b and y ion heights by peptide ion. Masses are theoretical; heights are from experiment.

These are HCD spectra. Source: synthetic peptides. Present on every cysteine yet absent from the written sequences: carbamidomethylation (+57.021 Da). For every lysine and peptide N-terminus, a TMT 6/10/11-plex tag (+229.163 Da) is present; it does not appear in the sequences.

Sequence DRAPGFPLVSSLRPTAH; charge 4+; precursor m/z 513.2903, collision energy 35
	156.077 (100) y1
	227.114 (4) y2
	251.153 (8) b2++
	286.671 (3) b3++
	345.197 (9) b1
	363.708 (6) b5++
	391.219 (1) y7++
	393.228 (4) y11+++
	425.214 (6) y4
	434.735 (4) y8++
	437.243 (37) b6++
	442.251 (1) y12+++
	484.270 (5) y9++
	485.769 (11) b7++
	540.812 (2) y10++
	542.311 (36) b8++
	542.649 (11) b13+++
	572.335 (3) b3
	581.315 (3) y5
	589.338 (5) y11++
	591.845 (11) b9++
	608.682 (28) b15+++
	632.362 (37) b16+++
	635.361 (5) b10++
	678.877 (4) b11++
	691.383 (1) y13++
	694.399 (2) y6
	726.410 (2) b5
	781.432 (3) y7
	813.470 (1) b13++
	868.464 (12) y8
	873.478 (2) b6
	967.532 (4) y9

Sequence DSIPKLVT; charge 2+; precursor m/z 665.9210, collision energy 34
	345.197 (40) b1
	432.229 (42) b2
	500.316 (45) b5++
	545.313 (53) b3
	556.858 (89) b6++
	606.392 (100) b7++
	642.366 (2) b4
	689.476 (2) y4
	786.529 (38) y5
	899.613 (3) y6
	986.645 (7) y7

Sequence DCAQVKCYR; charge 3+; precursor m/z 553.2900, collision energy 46
	175.119 (75) y1
	338.182 (20) y2
	345.197 (60) b1
	498.213 (22) y3
	505.228 (86) b2
	576.265 (70) b3
	580.829 (20) b6++
	657.336 (11) y8++
	704.323 (100) b4
	803.392 (36) b5
	855.471 (12) y4
	954.539 (9) y5
	1082.598 (7) y6

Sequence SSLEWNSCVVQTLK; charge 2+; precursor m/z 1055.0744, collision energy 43
	317.202 (35) b1
	376.276 (56) y1
	404.234 (62) b2
	517.318 (38) b3
	590.407 (22) y3
	646.361 (100) b4
	718.466 (18) y4
	817.534 (12) y5
	832.440 (22) b5
	946.483 (23) b6
	1033.515 (11) b7
	1193.546 (14) b8
	1292.614 (7) b9
	1391.683 (4) b10

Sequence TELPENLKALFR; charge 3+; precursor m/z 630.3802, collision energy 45
	175.119 (51) y1
	322.187 (10) y2
	331.218 (22) b1
	435.271 (7) y3
	460.260 (100) b2
	488.829 (2) y6++
	506.309 (13) y4
	545.850 (7) y7++
	573.345 (72) b3
	610.372 (2) y8++
	658.898 (20) y9++
	670.397 (4) b4
	692.416 (15) b8++
	715.440 (7) y10++
	727.935 (7) b9++
	779.961 (2) y11++
	784.477 (3) b10++
	799.440 (16) b5
	858.011 (3) b11++
	863.566 (5) y5
	913.483 (17) b6
	976.651 (3) y6
	1026.567 (8) b7
	1090.693 (6) y7
	1219.736 (5) y8
	1316.789 (28) y9
	1429.873 (2) y10

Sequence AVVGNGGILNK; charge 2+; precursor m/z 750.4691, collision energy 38
	301.207 (100) b1
	376.276 (45) y1
	400.276 (99) b2
	490.319 (41) y2
	499.344 (46) b3
	556.366 (18) b4
	603.403 (36) y3
	670.409 (16) b5
	716.487 (5) y4
	727.430 (10) b6
	773.508 (8) y5
	784.451 (23) b7
	830.530 (16) y6
	897.536 (16) b8
	944.573 (8) y7
	1001.594 (31) y8
	1010.620 (9) b9
	1100.662 (17) y9
	1124.662 (7) b10
	1199.731 (8) y10

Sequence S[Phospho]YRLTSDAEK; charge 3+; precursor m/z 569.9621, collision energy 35
	288.681 (3) y3++
	358.670 (64) b3++
	376.276 (51) y1
	397.169 (20) b1
	415.212 (7) b4++
	465.736 (5) b5++
	505.318 (31) y2
	566.766 (38) b7++
	574.827 (9) y8++
	576.355 (100) y3
	602.284 (3) b8++
	656.359 (38) y9++
	666.805 (5) b9++
	691.382 (26) y4
	778.414 (21) y5
	879.462 (16) y6
	992.546 (15) y7

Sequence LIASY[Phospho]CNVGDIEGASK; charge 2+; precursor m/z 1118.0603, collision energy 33
	343.254 (92) b1
	376.276 (38) y1
	456.338 (100) b2
	463.308 (39) y2
	527.375 (68) b3
	534.345 (12) y3
	591.366 (65) y4
	614.407 (26) b4
	720.409 (30) y5
	833.493 (65) y6
	857.437 (11) b5
	948.520 (11) y7
	1005.541 (57) y8
	1017.468 (9) b6
	1104.610 (15) y9
	1131.511 (20) b7
	1218.653 (9) y10
	1230.579 (23) b8
	1287.601 (8) b9
	1378.683 (12) y11
	1402.628 (30) b10
	1515.712 (8) b11
	1621.713 (6) y12
	1644.754 (10) b12
	1708.745 (14) y13
	1772.813 (4) b14
	1779.782 (17) y14
	1892.866 (6) y15

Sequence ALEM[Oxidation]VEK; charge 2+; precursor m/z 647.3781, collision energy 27
	301.207 (100) b1
	376.276 (97) y1
	414.291 (71) b2
	505.318 (41) y2
	543.334 (97) b3
	604.387 (33) y3
	690.369 (21) b4
	751.422 (35) y4
	789.438 (23) b5
	880.465 (24) y5
	918.480 (26) b6

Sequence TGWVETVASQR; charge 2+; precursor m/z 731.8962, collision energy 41
	175.119 (100) y1
	303.178 (11) y2
	331.218 (41) b1
	388.239 (53) b2
	390.210 (10) y3
	461.247 (20) y4
	560.315 (13) y5
	574.319 (71) b3
	661.363 (38) y6
	673.387 (51) b4
	790.405 (21) y7
	802.430 (64) b5
	889.474 (15) y8
	903.477 (52) b6
	1002.546 (13) b7
	1073.583 (13) b8
	1075.553 (12) y9
	1132.575 (20) y10